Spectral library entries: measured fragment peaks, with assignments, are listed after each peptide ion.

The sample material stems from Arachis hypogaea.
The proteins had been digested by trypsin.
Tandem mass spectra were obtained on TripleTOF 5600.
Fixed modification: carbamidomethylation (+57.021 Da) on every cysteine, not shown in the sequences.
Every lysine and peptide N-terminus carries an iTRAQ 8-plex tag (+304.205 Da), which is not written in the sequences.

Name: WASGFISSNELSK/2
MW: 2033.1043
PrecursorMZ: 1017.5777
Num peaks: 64
138.041 36
141.090 20
143.094 41
143.103 21
145.089 24
145.102 24
163.104 29
191.100 25
201.178 79
203.104 20
204.069 20
219.187 100
221.187 30
247.124 20
255.086 20
259.089 34
304.160 27
305.198 43
305.219 26
398.198 18
451.319 89 y1
463.295 24 a1
468.282 34
491.293 45 b1
538.346 45 y2
551.367 21
562.332 34 b2
564.408 21
600.308 19
649.356 29 b3
651.437 21 y3
706.385 27 b4
733.417 38
735.379 20
780.484 20 y4
797.441 19
807.500 27
808.470 19
853.440 31 b5
853.504 27
872.489 20
877.425 22
913.526 19
939.561 38
964.531 32 y6-NH3
966.578 20
998.531 21
999.412 25
1008.560 57 precursor-H2O(2+)
1009.092 21
1035.624 31
1049.589 23
1053.634 24
1056.595 21
1068.622 53
1117.611 24
1146.637 21
1238.741 22
1286.683 21
1287.751 41
1385.770 27 y10
1496.802 25
1499.849 41
2033.821 76
ID confidence: 99%